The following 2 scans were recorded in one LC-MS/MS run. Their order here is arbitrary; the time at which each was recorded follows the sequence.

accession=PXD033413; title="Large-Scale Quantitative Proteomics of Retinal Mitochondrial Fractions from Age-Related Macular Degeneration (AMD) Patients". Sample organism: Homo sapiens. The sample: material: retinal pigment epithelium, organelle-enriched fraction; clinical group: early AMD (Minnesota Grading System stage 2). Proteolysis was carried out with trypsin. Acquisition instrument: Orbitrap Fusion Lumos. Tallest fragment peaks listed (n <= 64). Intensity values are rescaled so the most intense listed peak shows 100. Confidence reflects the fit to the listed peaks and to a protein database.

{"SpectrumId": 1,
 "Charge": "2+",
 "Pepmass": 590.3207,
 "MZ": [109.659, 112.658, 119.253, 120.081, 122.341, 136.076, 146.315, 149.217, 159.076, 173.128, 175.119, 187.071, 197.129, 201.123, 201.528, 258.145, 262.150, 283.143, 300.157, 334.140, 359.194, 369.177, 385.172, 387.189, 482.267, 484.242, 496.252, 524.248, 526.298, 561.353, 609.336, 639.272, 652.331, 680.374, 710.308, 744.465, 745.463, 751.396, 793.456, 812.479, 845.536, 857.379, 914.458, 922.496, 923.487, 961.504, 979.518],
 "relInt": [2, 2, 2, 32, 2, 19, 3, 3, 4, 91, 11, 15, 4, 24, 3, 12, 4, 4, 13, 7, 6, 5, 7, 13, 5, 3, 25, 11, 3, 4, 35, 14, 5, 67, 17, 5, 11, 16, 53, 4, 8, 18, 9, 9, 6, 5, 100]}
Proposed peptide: SLGELALSFSR (confidence 0.99)
Matched peaks:
120.081 immonium F
159.076 internal GE-CO
173.128 a2
175.119 y1
187.071 internal GE
201.123 b2
258.145 b3
262.150 y2
300.157 internal LGE
359.194 a4
369.177 b4-H2O
387.189 b4
496.252 y4
609.336 y5
680.374 y6
793.456 y7
922.496 y8
961.504 y9-H2O
979.518 y9
Elution time: 98.6 minutes

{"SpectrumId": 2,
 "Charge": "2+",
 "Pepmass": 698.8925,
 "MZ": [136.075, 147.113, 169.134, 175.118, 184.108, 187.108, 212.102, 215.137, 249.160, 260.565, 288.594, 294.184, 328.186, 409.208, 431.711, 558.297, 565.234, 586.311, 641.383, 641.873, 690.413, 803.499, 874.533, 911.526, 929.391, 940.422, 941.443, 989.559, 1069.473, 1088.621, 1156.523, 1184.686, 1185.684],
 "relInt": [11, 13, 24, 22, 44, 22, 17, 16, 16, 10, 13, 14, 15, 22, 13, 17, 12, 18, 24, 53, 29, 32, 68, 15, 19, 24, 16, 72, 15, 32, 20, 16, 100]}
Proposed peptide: NPPVN(+0.98)AISTTLLR (confidence 0.99)
Matched peaks:
175.118 y1
184.108 a2
212.102 b2
215.137 internal TL
409.208 internal PPVN(+0.98)
641.873 y12²⁺
690.413 y6
803.499 y7
874.533 y8
989.559 y9
1088.621 y10
1185.684 y11
Elution time: 86.2 minutes